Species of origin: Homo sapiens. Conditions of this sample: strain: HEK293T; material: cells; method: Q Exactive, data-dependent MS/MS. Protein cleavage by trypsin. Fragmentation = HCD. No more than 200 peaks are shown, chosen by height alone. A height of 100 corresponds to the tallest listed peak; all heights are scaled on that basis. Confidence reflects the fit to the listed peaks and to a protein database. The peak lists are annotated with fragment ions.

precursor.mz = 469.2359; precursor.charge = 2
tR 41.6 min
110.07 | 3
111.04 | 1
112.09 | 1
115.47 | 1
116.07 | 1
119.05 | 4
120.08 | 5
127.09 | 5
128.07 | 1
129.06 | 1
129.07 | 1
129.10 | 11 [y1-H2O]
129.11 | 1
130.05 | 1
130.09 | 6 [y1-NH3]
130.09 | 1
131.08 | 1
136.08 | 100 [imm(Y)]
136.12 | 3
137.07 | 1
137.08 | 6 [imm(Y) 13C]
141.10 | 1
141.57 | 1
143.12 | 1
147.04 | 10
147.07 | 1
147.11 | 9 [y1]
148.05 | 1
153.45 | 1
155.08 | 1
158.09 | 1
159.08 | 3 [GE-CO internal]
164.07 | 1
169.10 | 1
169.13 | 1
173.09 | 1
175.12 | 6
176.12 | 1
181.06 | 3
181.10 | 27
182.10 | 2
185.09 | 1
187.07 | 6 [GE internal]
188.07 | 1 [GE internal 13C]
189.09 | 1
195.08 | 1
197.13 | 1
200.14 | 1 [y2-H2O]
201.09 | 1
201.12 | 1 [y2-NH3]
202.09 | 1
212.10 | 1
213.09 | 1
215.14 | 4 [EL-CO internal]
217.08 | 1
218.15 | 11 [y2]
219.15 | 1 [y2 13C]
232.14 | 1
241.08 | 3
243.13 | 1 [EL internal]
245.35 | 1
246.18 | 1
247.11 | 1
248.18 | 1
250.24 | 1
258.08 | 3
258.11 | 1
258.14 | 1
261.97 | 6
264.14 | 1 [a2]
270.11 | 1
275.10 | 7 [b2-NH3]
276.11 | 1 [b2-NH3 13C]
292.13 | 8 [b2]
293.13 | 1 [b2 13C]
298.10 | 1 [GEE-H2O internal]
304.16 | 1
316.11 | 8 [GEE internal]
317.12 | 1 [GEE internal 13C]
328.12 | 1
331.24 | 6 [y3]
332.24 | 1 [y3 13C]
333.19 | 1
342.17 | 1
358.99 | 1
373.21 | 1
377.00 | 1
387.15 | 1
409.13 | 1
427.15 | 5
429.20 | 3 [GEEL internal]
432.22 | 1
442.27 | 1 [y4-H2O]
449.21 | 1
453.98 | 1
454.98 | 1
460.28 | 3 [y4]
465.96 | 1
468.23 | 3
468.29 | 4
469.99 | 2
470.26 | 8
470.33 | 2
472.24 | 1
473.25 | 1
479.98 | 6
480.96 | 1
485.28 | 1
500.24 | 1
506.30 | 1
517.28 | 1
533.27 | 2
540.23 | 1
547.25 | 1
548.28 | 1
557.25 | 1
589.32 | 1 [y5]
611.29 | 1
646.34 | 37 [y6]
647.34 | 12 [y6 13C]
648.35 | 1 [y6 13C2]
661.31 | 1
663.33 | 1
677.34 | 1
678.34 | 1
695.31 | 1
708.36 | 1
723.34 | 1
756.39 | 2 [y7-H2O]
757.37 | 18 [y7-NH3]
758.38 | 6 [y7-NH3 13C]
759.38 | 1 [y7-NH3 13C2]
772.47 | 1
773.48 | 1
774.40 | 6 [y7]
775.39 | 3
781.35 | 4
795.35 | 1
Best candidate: YQGEELAK
P(correct): 0.99
Mods: none
Molecular formula: C41H64N10O15
Mass error: +2.1 ppm
Matched intensity: 61%
Residues whose order the peaks leave open: none